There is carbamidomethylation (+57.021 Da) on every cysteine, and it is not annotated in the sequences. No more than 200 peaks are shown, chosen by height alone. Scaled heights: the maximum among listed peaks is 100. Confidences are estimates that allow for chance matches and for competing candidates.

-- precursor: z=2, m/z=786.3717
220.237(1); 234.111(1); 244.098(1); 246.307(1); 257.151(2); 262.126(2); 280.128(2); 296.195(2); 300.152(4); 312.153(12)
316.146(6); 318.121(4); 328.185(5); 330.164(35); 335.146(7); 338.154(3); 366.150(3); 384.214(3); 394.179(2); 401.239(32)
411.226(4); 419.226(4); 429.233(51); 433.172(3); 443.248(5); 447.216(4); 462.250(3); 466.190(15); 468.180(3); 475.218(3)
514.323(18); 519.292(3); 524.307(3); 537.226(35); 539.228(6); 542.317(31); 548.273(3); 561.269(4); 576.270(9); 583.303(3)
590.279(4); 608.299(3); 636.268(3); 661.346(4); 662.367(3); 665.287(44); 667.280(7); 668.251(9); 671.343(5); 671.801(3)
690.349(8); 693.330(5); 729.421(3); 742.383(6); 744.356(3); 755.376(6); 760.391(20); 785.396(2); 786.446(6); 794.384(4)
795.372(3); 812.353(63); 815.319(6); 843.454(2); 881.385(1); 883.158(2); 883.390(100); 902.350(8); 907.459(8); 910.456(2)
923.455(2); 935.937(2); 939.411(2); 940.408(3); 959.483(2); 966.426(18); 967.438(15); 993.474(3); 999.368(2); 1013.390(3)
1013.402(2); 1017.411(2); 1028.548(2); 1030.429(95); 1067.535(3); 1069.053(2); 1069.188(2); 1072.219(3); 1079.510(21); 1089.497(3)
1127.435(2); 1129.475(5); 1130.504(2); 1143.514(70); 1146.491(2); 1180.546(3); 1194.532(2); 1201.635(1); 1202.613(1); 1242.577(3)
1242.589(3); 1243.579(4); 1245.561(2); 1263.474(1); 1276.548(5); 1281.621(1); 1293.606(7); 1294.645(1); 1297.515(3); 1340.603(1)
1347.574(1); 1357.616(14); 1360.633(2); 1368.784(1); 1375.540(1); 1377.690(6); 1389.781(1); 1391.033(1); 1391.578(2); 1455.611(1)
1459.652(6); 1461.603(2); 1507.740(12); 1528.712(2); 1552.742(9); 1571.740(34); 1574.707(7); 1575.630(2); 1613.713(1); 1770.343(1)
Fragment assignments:
  883.39 y7
  1030.43 y8
  1143.51 y9
  812.35 y6
  429.23 b4
  665.29 y5
  537.23 y4
  330.16 b3
  1571.74 prec
  401.24 a4
  542.32 b5
  1079.51 y9-CH4SO
  760.39 b7
  966.43 y8-CH4SO
  514.32 a5
  466.19 y3
  967.44 y8-CH4SO 13C
  1357.62 y11
  312.15 b3-H2O
  907.46 b8
  1293.61 y11-CH4SO
  335.15 y2
  742.38 b7-H2O
  671.34 b6-H2O
  328.19 int. DVI
  1243.58 y10 13C
  411.23 b4-H2O
  318.12 y2-NH3
  1242.58 y10
  475.22 int. DVIM(+15.99)
  524.31 b5-H2O
  366.15 int. M(+15.99)AF
  1013.40 y8-NH3
  843.45 b8-CH4SO
Call: ITDVIM(+15.99)AFQAMCR 0.99
Modified residues: oxidation on M6 | Monoisotopic mass: 1570.7306 Da | Precursor mass error: -1.1 ppm | Source protein: Myosin-11 (MYH11, P35749) | Residues the ladder does not order: I1-T2, C12-R13

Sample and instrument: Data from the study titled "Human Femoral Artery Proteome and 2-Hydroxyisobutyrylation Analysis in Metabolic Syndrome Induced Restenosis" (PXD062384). The specimen is from Homo sapiens. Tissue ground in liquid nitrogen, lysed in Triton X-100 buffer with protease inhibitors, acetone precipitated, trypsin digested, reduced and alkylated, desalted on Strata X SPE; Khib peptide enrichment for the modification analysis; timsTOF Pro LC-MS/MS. Proteins were digested with trypsin. Instrument = timsTOF Pro. Note that fragments of known charge are reported as if singly charged.